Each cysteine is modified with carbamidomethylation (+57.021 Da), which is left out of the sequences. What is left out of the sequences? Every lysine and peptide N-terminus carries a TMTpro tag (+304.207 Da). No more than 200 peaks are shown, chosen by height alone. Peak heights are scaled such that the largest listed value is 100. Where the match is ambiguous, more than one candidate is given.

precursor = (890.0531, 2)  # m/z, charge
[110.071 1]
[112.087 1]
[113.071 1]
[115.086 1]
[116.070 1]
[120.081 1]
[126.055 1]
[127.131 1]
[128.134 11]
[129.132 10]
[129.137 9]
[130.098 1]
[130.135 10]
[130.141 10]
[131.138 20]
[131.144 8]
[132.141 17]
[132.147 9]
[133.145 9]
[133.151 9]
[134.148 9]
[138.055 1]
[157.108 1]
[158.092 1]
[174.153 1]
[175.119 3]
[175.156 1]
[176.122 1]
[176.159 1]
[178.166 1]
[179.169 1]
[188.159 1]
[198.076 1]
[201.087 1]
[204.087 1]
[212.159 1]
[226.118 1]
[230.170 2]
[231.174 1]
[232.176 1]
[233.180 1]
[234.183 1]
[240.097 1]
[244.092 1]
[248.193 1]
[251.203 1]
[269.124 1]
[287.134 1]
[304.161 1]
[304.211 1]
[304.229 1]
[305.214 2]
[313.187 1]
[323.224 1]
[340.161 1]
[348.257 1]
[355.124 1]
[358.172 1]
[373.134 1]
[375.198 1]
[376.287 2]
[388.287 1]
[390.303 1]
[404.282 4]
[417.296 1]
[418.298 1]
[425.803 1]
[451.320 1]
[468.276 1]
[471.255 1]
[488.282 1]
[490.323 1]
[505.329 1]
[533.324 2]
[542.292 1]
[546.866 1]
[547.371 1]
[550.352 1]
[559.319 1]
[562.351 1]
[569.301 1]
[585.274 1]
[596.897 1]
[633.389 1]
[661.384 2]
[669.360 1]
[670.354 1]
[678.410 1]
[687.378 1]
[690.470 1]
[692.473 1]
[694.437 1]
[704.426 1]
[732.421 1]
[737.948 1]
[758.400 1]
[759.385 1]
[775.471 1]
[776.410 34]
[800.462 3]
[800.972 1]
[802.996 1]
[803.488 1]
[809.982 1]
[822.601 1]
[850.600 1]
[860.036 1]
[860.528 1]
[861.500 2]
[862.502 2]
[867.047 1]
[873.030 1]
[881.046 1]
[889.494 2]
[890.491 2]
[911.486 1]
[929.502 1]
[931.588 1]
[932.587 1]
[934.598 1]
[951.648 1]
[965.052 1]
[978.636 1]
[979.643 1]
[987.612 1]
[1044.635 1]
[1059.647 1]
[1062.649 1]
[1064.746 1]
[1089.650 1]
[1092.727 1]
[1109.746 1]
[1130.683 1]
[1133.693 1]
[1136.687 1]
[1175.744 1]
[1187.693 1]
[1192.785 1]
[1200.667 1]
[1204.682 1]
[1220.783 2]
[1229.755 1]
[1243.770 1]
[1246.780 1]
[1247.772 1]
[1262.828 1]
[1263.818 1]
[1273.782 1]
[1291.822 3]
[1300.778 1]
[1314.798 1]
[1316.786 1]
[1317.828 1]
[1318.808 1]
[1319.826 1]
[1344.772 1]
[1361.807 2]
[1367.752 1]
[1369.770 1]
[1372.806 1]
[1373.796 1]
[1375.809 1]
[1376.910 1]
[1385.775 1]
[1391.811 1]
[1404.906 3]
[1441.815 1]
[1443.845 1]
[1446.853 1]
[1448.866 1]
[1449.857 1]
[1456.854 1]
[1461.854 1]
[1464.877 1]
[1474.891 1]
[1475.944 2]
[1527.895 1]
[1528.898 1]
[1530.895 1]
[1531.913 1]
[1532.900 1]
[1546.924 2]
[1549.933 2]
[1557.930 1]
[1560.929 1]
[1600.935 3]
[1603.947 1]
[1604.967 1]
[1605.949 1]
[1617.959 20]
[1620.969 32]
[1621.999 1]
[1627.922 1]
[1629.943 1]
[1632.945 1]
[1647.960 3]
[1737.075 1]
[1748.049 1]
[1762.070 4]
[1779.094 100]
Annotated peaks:
175.119: y1+ +R
304.161: y2+ +E
375.198: y3+ +A
488.282: y4+ +I
559.319: y5+ +A
687.378: y6+ +Q
800.462: y7+ +L
929.502: y8+ +E
1361.807: y9+ +K
418.298: b1+ +L
850.600: b2+ +K
979.643: b3+ +E
1092.727: b4+ +L
1220.783: b5+ +Q
1291.822: b6+ +A
1404.906: b7+ +I
1475.944: b8+ +A
802.996: b9++ +E
157.108: y1-H2O+
158.092: y1-NH3+
287.134: y2-NH3+
358.172: y3-NH3+
471.255: y4-NH3+
542.292: y5-NH3+
670.354: y6-NH3+
911.486: y8-H2O+
1344.772: y9-NH3+
694.437: b7-NH3++
390.303: a1+
822.601: a2+
951.648: a3+
1192.785: a5+
1376.910: a7+
881.046: precursor-H2O++
1779.094: precursor+
112.087: immonium R-NH3
305.214: tag ion
127.131: reporter
128.134: reporter
129.132: reporter
129.137: reporter
130.135: reporter
130.141: reporter
131.138: reporter
131.144: reporter
132.141: reporter
132.147: reporter
133.145: reporter
133.151: reporter
134.148: reporter
176.122: y1+ 13C
Top candidate: LKELQAIAER (prob. 0.90)
Chemical formula: C67[13C]14H141N17[15N]4O22
Calculated mass: 1778.0911 Da
Share of listed intensity explained: 64%
Bond coverage: 9 of 9
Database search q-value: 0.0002
Protein match: Voltage-gated potassium channel subunit beta-2 (Kcnab2, P62483)
Protein positions: 289-298

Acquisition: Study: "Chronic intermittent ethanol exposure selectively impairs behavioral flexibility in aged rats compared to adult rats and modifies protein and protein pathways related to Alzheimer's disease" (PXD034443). Sample: Rattus norvegicus. Conditions of this sample: material: hippocampus; time: aged (70 weeks old at start); tmt mix: ethanol gavage and water gavage rats; fraction: 11. The proteins were cleaved with trypsin. Which instrument? Q Exactive HF.